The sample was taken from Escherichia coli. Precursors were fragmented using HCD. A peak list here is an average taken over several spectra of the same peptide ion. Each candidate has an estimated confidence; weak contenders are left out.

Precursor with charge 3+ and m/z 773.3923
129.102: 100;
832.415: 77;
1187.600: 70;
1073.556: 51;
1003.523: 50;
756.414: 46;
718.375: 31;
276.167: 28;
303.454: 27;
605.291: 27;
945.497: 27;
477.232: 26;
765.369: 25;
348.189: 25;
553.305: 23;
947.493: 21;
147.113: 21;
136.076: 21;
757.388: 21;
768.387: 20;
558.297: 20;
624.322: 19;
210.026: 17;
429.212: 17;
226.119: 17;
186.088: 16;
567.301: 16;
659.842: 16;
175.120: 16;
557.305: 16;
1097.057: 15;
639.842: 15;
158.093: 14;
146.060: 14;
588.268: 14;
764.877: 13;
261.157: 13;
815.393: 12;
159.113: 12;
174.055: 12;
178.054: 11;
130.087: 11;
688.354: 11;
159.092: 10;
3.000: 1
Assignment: KN(deam)ADKWLSSVN(deam)AGLNLQESNK - leaning / KNADKWLSSVN(deam)AGLN(deam)LQESNK - doubtful
Fragment matches for the leading candidate:
- 147.113: y(1)
- 261.157: y(2)
- 348.189: y(3)
- 477.232: y(4)
- 605.291: y(5)
- 718.375: y(6)
- 832.415: y(7)
- 945.497: y(8)
- 1073.556: y(10)
- 129.102: y(1)-H2O
- 130.087: y(1)-NH3
- 588.268: y(5)-NH3
- 815.393: y(7)-NH3
- 226.119: b(2)-H2O
- 159.092: immonium W